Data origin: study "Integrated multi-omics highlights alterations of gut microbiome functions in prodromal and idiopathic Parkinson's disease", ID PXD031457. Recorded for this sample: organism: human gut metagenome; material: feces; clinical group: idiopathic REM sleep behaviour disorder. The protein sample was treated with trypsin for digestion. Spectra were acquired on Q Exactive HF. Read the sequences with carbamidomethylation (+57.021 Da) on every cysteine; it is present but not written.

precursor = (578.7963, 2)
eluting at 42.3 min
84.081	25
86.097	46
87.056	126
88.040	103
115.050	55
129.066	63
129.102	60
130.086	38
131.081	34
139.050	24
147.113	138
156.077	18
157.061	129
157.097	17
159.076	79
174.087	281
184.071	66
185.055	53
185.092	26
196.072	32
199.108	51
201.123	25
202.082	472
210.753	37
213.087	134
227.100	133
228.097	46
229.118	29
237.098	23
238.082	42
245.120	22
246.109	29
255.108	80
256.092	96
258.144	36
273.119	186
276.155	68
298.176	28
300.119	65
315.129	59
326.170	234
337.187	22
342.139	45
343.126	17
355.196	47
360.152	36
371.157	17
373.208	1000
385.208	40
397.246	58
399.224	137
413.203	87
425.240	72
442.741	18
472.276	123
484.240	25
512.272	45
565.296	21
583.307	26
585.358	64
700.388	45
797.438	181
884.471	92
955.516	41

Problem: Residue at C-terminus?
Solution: K, lysine.

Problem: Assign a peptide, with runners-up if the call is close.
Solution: {"NSASPDIVPEK": "99%"}

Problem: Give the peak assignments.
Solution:
147.113: y1
276.155: y2
373.208: y3
472.276: y4
585.358: y5
700.388: y6
797.438: y7
399.224: y7 2+
884.471: y8
442.741: y8 2+
955.516: y9
202.082: b2
273.119: b3
360.152: b4
129.102: y1-H2O
130.086: y1-NH3
258.144: y2-H2O
355.196: y3-H2O
184.071: b2-H2O
185.055: b2-NH3
255.108: b3-H2O
256.092: b3-NH3
342.139: b4-H2O
343.126: b4-NH3
87.056: a1
174.087: a2
131.081: int(SA-CO)
157.097: int(SP-CO)
159.076: int(SA)
185.092: int(SP)
199.108: int(PE-CO)
201.123: int(DI-CO)
213.087: int(PD)
227.100: int(PE)
228.097: int(SAS-H2O)
229.118: int(DI)
246.109: int(SAS)
300.119: int(SPD)
326.170: int(PDI)
371.157: int(ASPD)
413.203: int(SPDI)
425.240: int(PDIV)
84.081: Imm-K-NH3
86.097: Imm-L/I
88.040: Imm-D

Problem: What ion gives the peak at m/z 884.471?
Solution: The ion at m/z 884.471 is y8, corresponding to the last 8 residues (SPDIVPEK), charge 1+.

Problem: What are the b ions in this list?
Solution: b2, b3 and b4.

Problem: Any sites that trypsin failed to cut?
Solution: The peptide contains none.

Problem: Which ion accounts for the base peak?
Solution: Ion y3 is the peak at m/z 373.208: the last 3 residues (PEK), charge 1+.